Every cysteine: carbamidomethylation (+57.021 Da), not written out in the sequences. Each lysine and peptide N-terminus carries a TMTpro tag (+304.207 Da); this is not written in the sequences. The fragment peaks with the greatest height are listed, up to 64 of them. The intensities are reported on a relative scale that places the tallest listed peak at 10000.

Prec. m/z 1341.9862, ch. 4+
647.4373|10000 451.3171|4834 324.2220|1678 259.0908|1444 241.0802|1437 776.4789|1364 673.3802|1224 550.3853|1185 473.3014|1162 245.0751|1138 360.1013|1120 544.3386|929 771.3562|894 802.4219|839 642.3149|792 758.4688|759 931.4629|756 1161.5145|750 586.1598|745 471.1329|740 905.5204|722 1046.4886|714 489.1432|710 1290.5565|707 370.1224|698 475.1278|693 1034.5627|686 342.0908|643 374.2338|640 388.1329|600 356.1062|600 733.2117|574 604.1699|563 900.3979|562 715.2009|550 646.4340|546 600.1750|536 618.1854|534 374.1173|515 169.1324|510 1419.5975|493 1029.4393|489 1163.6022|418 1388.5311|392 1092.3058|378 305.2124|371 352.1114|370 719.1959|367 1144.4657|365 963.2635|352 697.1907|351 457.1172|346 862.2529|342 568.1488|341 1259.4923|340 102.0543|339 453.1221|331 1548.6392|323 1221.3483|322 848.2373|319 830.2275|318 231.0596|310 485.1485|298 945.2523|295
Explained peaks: 451.3171 y1, 550.3853 y2, 647.4373 y3, 324.2220 y3 2+, 776.4789 y4, 905.5204 y5, 1034.5627 y6, 1163.6022 y7, 642.3149 b3, 771.3562 b4, 900.3979 b5, 1029.4393 b6, 1144.4657 b7, 1259.4923 b8, 1388.5311 b9, 758.4688 y4-H2O, 473.3014 b2-H3PO4, 544.3386 b3-H3PO4, 673.3802 b4-H3PO4, 802.4219 b5-H3PO4, 931.4629 b6-H3PO4, 1046.4886 b7-H3PO4, 1161.5145 b8-H3PO4, 1290.5565 b9-H3PO4, 1419.5975 b10-H3PO4, 1548.6392 b11-H3PO4, 231.0596 DD internal, 241.0802 EE-H2O internal, 245.0751 ED internal, 259.0908 EE internal, 342.0908 EDD-H2O internal, 356.1062 EED-H2O internal, 360.1013 EDD internal, 370.1224 EEE-H2O internal, 374.1173 EED internal, 388.1329 EEE internal, 475.1278 DEDD internal, 489.1432 EEDD internal, 102.0543 immonium E, 305.2124 whole tag
Possible sequences:
- S[Phospho]VAEEEDDEEEDEDDEDEDDEEEDDEDDDEEEEEEEPVK, probability 90%
Calculated mass: 5363.9470 Da
Precursor error: -5.8 ppm
Cleavages seen: 14 of 38
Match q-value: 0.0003
Observed mass: 5363.916 Da
Residues the ladder does not order: S1-A3, E10-E32

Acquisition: The proteins had been digested by trypsin. These are HCD spectra.